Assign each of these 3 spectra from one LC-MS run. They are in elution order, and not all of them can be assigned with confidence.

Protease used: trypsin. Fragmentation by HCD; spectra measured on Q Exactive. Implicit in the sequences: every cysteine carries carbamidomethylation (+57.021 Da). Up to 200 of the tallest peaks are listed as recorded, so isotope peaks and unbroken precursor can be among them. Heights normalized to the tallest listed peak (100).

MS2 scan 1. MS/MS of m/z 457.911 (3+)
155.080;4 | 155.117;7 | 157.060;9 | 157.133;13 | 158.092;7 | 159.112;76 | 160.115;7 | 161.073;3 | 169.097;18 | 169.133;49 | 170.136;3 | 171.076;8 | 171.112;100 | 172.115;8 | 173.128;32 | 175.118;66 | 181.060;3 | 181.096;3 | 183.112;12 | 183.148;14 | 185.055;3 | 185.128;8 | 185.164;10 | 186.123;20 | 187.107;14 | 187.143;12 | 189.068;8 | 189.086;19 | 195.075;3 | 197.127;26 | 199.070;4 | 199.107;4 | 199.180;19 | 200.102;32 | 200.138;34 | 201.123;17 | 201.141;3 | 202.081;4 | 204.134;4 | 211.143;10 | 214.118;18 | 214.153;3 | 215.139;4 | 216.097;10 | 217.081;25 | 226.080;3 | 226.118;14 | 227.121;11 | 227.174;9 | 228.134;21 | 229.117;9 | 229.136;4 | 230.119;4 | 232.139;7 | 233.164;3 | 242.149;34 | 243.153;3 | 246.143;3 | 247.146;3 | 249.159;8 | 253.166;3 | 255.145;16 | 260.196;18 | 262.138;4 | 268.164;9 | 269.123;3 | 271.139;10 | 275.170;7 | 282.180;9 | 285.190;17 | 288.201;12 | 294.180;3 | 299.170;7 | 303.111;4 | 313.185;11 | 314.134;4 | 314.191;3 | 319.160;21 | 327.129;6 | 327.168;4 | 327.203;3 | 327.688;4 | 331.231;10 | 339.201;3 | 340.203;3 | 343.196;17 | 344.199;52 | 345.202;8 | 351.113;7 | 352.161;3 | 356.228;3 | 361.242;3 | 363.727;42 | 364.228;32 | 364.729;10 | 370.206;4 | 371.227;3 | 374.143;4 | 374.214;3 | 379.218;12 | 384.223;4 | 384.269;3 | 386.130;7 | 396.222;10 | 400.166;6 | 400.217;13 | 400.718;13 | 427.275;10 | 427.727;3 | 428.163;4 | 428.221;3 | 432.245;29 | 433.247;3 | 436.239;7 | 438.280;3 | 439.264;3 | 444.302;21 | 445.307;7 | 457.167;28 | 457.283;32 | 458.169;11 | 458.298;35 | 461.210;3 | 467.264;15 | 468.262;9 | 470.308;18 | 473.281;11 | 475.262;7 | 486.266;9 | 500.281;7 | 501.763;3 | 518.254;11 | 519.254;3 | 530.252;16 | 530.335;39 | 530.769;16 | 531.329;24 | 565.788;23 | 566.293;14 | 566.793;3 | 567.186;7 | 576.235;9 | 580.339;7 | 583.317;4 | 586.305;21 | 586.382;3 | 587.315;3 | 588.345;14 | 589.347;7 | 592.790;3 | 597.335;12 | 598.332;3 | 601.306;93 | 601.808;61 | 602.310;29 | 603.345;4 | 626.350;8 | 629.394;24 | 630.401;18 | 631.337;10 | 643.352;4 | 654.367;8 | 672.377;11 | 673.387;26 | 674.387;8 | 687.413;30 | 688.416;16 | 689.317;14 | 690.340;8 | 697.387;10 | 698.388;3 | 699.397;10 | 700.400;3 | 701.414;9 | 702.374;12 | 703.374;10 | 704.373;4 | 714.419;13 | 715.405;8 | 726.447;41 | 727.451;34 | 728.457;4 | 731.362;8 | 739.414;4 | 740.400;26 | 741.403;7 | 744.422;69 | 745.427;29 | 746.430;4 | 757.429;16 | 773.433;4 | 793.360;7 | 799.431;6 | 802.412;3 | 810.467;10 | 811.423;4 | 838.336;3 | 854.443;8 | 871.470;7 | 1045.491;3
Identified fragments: b2 (171.112); y11^2+ (601.306); y1 (175.118); y11^2+ isotope (601.808); b3 (242.149); int AAG (200.102); y11^2+ 2nd isotope (602.310); y6-NH3 (740.400); y10^2+ (565.788); y3 (444.302); a4 (285.190); y6 (757.429); y10^2+ isotope (566.293); y6^2+ (379.218); b4 (313.185); y3-NH3 (427.275); int TDVR[Methyl] (486.266); b2 isotope (172.115); y7-NH3 (854.443); y7^2+ (436.239); y1-NH3 (158.092); y3 isotope (445.307); y7 (871.470); y6-NH3 isotope (741.403); int VAAG (299.170); int GMNP (400.166); int GMN (303.111); int PTDVR[Methyl] (583.317); int PTD (314.134); y6-H2O (739.414); y5-NH3 (643.352); b5 (370.206); b4 isotope (314.191); y8^2+ (501.763); y11-NH3^2+ (592.790); b3 isotope (243.153); y10^2+ 2nd isotope (566.793); y7-NH3^2+ (427.727); a3 (214.153)
Candidate: AVAAGMNPTDVR[Methyl]R
Est. probability: 85%
Other candidates: something unlisted (confidence 15%)
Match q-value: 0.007
Measured neutral mass: 1370.711 Da
Order not fixed by the main ion series: A1-V2, P8-D10, V11-R12

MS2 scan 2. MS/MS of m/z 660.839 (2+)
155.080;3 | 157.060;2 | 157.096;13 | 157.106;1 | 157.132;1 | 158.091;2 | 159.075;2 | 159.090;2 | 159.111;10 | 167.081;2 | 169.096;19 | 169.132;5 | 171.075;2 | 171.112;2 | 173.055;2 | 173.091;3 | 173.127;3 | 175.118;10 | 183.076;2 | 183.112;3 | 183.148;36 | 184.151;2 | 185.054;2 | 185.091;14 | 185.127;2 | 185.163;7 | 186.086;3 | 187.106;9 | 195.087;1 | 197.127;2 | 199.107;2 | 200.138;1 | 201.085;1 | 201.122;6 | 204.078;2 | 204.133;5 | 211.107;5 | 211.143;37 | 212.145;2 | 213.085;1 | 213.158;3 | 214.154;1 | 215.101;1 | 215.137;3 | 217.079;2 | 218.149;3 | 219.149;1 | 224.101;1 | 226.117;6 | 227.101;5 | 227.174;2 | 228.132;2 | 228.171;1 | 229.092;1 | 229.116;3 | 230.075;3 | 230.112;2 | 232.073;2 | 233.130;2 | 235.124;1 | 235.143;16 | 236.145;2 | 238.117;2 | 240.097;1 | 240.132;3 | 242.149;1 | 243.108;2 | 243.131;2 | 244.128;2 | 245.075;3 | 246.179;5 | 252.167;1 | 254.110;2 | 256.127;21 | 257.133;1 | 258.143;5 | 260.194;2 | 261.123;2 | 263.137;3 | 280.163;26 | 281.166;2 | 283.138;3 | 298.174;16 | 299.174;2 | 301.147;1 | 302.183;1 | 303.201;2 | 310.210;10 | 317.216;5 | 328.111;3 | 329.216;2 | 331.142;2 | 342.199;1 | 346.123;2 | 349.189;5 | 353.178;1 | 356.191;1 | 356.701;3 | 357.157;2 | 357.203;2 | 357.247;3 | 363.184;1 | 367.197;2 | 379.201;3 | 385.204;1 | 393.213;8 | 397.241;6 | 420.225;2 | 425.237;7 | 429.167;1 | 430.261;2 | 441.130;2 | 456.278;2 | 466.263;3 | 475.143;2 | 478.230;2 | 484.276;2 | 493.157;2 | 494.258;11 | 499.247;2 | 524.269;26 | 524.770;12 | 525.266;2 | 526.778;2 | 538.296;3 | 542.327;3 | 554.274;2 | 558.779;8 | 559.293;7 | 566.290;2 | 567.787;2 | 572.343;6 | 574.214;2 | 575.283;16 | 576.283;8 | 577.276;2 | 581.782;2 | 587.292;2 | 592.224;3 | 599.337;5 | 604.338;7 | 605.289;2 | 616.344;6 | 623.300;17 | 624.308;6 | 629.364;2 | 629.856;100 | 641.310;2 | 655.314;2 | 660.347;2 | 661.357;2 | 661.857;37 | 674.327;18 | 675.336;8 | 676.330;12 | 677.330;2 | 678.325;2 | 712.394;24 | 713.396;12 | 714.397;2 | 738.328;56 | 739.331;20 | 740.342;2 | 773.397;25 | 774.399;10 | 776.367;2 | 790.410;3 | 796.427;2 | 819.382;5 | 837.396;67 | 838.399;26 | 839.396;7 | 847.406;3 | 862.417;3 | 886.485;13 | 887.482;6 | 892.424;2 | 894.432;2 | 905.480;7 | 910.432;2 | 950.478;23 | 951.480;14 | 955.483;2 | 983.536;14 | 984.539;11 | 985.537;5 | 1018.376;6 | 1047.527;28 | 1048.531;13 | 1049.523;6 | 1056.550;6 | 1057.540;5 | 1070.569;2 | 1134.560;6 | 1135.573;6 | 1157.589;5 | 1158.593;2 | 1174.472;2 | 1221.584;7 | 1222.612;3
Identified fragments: y7 (837.396); y6 (738.328); y9 (1047.527); int SPL-H2O (280.163); y9^2+ (524.269); y7 isotope (838.399); y7-CH4SO (773.397); y8 (950.478); b3-H2O (256.127); y6 isotope (739.331); b2-H2O (169.096); y6-CH4SO (674.327); y5 (623.300); int SPL (298.174); y8 isotope (951.480); y9-CH4SO (983.536); y9 isotope (1048.531); y8-CH4SO (886.485); y9^2+ isotope (524.770); y9-CH4SO isotope (984.539); y7-CH4SO isotope (774.399); int PLV (310.210); a2 (159.111); b2 (187.106); y10-H2O^2+ (558.779); y6-CH4SO isotope (675.336); y3 (393.213); int PLVD (425.237); y7 2nd isotope (839.396); y11 (1221.584); y10 (1134.560); int SPLV (397.241); y8-CH4SO isotope (887.482); y5 isotope (624.308); y2 (246.179); y9-CH4SO 2nd isotope (985.537); y11-CH4SO (1157.589); y7-H2O (819.382); b5-H2O (466.263); int DE[Methyl]S-H2O (328.111); y10^2+ (567.787); y10-CH4SO (1070.569); int SPL-H2O isotope (281.166); y11-CH4SO isotope (1158.593); int SPL isotope (299.174); int DE[Methyl]SM[Oxidation] (493.157); b5 (484.276); y9^2+ 2nd isotope (525.266); y3-CH4SO (329.216); y5-H2O (605.289); a5 (456.278); int DE[Methyl]S (346.123); b4-H2O (353.178); int SSPL (385.204); y2-H2O (228.171); b3-H2O isotope (257.133)
Candidate: VSSPLVDE[Methyl]SM[Oxidation]VK
Est. probability: 55%
Other candidates: something unlisted (confidence 45%)
Measured neutral mass: 1319.663 Da

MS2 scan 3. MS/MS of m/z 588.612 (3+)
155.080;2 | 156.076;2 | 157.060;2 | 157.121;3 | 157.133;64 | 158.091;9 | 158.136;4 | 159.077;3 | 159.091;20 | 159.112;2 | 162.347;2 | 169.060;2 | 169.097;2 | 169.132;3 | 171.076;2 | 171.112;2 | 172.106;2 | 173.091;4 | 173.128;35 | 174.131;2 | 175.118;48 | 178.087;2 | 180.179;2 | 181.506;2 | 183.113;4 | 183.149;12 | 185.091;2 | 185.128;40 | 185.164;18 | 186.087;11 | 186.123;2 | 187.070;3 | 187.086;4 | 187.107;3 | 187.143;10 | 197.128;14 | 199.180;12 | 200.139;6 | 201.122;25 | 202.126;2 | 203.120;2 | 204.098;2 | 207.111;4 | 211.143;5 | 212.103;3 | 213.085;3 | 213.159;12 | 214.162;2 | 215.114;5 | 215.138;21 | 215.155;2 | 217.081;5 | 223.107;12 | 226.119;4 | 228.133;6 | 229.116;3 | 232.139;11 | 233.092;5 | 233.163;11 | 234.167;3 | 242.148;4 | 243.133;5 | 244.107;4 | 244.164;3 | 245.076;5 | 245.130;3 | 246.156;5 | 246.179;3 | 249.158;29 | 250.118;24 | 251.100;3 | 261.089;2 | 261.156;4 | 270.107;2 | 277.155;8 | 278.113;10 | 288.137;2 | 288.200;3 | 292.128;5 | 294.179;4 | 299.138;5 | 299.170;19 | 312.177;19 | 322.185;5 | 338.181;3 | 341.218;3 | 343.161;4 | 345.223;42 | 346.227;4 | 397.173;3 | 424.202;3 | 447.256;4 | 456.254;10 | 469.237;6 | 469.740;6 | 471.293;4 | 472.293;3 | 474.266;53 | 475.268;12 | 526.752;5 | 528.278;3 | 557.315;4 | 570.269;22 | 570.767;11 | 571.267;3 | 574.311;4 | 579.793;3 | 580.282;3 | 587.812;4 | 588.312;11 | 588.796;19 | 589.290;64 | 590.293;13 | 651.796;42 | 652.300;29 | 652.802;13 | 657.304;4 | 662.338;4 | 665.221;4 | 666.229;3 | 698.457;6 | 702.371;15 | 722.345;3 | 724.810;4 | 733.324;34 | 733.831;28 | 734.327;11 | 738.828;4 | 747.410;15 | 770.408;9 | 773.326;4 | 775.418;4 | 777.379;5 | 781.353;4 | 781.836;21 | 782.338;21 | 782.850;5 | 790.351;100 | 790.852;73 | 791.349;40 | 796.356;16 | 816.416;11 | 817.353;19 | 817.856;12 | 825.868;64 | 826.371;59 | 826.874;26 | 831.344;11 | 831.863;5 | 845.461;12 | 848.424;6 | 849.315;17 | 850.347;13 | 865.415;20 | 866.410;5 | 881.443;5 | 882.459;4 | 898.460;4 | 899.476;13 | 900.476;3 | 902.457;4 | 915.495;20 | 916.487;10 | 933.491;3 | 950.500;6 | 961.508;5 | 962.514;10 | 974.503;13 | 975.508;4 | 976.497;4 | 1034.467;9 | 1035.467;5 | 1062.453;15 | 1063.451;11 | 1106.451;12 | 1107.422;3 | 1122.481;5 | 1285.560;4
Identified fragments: y13^2+ (790.351); y13^2+ isotope (790.852); y14^2+ (825.868); a2 (157.133); y14^2+ isotope (826.371); y4 (474.266); y1 (175.118); y3 (345.223); y11^2+ (651.796); y13^2+ 2nd isotope (791.349); b2 (185.128); y12^2+ (733.324); y11^2+ isotope (652.300); y12^2+ isotope (733.831); y14^2+ 2nd isotope (826.874); int ID-CO (201.122); int NY-CO (250.118); y10^2+ (570.269); y13-NH3^2+ isotope (782.338); int EI-CO (215.138); y13-NH3^2+ (781.836); y8 (915.495); b3 (299.170); y14-NH3^2+ (817.353); b9 (1062.453); y6 (702.371); y11^2+ 2nd isotope (652.802); y4 isotope (475.268); y14-NH3^2+ isotope (817.856); int YS-CO (223.107); y12^2+ 2nd isotope (734.327); y2 (232.139); int AN (186.087); y10^2+ isotope (570.767); y7 (816.416); b9 isotope (1063.451); int NY (278.113); y4-H2O (456.254); y1-NH3 (158.091); int NI (228.133); int NI-CO (200.139); y2-NH3 (215.114); int YS-H2O (233.092); int DE (245.076); int DE-CO (217.081); y9^2+ (526.752); int EI (243.133); y8-NH3 (898.460); y13-H2O^2+ (781.353); y12-NH3^2+ (724.810); y11-NH3 (1285.560); y3 isotope (346.227); a2 isotope (158.136); int NID (343.161); int ID (229.116); y10^2+ 2nd isotope (571.267); int YS (251.100); int IG (171.112); int ID-CO isotope (202.126)
Candidate: LANYYSDVNIDEIGR + a sodium ion in place of a proton (+21.982 Da) (site open)
Est. probability: 90%
Measured neutral mass: 1762.814 Da